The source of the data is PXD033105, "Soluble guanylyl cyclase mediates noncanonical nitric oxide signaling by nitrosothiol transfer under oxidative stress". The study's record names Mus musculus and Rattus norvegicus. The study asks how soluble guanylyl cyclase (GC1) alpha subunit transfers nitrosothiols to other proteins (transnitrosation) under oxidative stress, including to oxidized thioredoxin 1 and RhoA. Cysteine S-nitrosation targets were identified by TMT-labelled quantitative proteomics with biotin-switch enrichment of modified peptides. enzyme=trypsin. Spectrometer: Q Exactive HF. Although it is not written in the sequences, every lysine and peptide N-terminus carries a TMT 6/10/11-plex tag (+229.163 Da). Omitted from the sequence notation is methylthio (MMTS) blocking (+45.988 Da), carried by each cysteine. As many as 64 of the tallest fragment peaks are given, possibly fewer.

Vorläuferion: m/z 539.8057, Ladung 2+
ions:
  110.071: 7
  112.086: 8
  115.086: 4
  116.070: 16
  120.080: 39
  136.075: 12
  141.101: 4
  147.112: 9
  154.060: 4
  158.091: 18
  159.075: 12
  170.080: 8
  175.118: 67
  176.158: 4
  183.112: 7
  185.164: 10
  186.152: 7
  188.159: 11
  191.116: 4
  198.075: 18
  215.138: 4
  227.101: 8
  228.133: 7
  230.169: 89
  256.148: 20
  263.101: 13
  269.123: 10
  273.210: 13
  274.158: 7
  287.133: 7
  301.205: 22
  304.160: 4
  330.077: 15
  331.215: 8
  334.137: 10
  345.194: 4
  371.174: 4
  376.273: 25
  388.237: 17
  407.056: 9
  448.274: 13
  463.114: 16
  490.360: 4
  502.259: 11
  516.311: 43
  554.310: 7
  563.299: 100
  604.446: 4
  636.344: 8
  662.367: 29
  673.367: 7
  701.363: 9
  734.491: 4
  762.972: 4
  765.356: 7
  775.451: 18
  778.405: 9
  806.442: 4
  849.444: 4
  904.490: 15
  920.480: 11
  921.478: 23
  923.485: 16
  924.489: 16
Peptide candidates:
1. AFDVLER	0.98
Modified residues: only the fixed ones | Calculated mass: 1077.6021 Da | Precursor error: -4.9 ppm | Intensity explained: 54% | Bond coverage: 6 of 6 | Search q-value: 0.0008 | Precursor neutral mass: 1077.597 Da | Residues the ladder does not order: none
Peak labels: 112.086 is imm. R-NH3, 120.080 is imm. F, 158.091 is y_1-NH3, 175.118 is y_1, 230.169 is tag ion, 263.101 is FD internal, 273.210 is a_1, 287.133 is y_2-NH3, 301.205 is b_1, 304.160 is y_2, 448.274 is b_2, 516.311 is y_4, 563.299 is b_3, 662.367 is b_4, 775.451 is b_5, 778.405 is y_6, 904.490 is b_6